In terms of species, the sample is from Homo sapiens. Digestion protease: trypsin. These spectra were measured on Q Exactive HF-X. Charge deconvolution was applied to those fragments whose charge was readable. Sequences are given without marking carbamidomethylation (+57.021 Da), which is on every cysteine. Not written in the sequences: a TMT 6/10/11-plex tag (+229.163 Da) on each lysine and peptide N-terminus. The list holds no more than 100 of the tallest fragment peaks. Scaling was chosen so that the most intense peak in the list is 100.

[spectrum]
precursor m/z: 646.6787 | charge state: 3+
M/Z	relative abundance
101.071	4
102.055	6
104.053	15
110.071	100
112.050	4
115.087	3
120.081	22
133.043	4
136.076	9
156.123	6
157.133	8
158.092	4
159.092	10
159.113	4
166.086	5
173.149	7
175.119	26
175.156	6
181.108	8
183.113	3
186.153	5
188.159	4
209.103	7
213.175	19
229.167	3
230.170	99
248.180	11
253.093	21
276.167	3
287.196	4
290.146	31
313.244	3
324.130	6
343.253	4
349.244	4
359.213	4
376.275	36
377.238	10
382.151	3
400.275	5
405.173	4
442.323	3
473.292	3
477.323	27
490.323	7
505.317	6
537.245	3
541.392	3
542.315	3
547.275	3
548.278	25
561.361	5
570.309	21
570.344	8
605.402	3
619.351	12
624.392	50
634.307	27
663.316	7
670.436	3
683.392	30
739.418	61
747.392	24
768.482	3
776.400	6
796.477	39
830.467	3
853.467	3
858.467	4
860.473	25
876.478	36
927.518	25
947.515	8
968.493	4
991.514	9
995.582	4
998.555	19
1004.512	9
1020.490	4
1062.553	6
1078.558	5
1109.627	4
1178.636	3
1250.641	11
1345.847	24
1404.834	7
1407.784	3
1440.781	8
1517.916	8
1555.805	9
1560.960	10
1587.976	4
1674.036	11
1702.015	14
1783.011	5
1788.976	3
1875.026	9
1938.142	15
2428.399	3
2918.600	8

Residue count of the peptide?
Number of residues: 12.

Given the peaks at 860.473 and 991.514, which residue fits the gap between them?
Difference 131.041, in line with methionine (M) (residue mass 131.040).

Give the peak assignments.
376.275 -> y1 | 477.323 -> y2 | 624.392 -> y3 | 739.418 -> y4 | 876.478 -> y5 | 947.515 -> y6 | 1078.558 -> y7 | 634.307 -> b3 | 747.392 -> b4 | 860.473 -> b5 | 991.514 -> b6 | 1062.553 -> b7 | 858.467 -> y5-H2O | 570.309 -> b3-CH4SO | 683.392 -> b4-CH4SO | 796.477 -> b5-CH4SO | 927.518 -> b6-CH4SO | 998.555 -> b7-CH4SO | 1250.641 -> b9-CH4SO | 324.130 -> internal AHD | 101.071 -> imm. Q | 102.055 -> imm. E | 104.053 -> imm. M | 110.071 -> imm. H | 120.081 -> imm. F | 230.170 -> whole tag

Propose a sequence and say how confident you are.
M[Oxidation]QELLMAHDFTK - very high, 99%

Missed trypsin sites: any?
No, none.

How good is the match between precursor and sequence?
From the calculated m/z, 646.6792, an error of -0.7 ppm follows.

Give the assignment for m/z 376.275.
Ion: y1. m/z: 376.275. Corresponds to the last residue (K), charge 1+.

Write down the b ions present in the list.
b3, b4, b5, b6 and b7.